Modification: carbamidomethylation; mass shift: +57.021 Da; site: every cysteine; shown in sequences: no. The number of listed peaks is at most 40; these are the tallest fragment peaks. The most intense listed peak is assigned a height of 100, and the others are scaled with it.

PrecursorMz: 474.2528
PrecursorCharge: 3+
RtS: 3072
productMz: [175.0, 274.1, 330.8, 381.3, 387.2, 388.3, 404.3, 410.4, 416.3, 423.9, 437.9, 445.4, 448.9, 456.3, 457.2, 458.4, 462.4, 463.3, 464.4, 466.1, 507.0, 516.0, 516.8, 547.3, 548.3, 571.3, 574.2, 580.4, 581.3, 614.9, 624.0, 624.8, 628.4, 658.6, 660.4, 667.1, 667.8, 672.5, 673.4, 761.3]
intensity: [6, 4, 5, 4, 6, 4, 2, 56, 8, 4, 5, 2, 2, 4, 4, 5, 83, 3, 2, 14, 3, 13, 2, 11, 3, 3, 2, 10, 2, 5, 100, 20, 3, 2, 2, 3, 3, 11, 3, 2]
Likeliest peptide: SSSEEKLLCLVR (very strong)
Mods: only the fixed ones; Molecular formula: C59H105N17O21S; Theoretical neutral mass: 1419.7392 Da; Cleavages seen: 6 of 11; Species: Homo sapiens; Order not shown by the fragments: E5-L7, C9-L10, V11-R12
Interpreted peaks: 274.1 [y2]; 410.4 [y10-H2O 3+]; 416.3 [y10 3+]; 437.9 [b8 2+]; 516.0 [y8 2+]; 547.3 [y4]; 548.3 [y4 iso1]; 580.4 [y9 2+]; 624.0 [y10 2+ or b11 2+]; 660.4 [y5]; 761.3 [b7]

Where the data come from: Proteins were cut into peptides with trypsin. These are CID spectra acquired on LTQ Orbitrap Elite. MS2 resolution: low (0.5 m/z tolerance).